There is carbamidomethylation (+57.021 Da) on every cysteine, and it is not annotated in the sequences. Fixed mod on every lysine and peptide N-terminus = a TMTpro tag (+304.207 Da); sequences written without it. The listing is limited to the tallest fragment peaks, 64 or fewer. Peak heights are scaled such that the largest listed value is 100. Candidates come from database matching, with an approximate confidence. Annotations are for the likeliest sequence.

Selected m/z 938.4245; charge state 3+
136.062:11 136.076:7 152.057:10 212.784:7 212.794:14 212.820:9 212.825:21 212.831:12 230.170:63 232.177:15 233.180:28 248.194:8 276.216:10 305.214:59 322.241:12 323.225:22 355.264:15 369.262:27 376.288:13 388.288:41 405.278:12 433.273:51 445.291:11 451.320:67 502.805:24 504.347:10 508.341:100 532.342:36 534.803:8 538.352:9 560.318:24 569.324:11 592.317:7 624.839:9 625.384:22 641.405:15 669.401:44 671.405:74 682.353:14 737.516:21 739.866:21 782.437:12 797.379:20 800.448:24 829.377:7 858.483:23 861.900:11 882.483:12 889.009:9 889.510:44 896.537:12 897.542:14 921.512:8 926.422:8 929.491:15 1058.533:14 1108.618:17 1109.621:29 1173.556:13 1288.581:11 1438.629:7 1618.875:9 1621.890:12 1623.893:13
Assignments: 508.341 = y2 | 671.405 = y3 | 451.320 = y1 | 305.214 = cleaved tag | 369.262 = b1(2+) | 800.448 = y4 | 737.516 = b1 | 929.491 = y5 | 1058.533 = y6 | 1173.556 = y7 | 782.437 = y4-18 | 1288.581 = y8 | 534.803 = b4-98(2+) | 136.076 = imm(Y) | 829.377 = b9-98(2+) | 592.317 = b5-98(2+)
Top candidate: KM(+15.99)S(+79.97)DDDEDDEEEYGK (prob. 99%)
Mods: oxidation on M2 and phosphorylation on S3
Formula: C95[13C]21H181N20[15N]6O49PS
Monoisotopic mass: 2812.2456 Da
Mass error: +2.2 ppm
Share of listed intensity explained: 35%
Bond coverage: 9 of 14
Taxon: Mus musculus
Neutral mass: 2812.252 Da

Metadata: Species: Mus musculus. enzyme=trypsin. For these measurements the instrument was Q Exactive HF and fragmentation was done by HCD.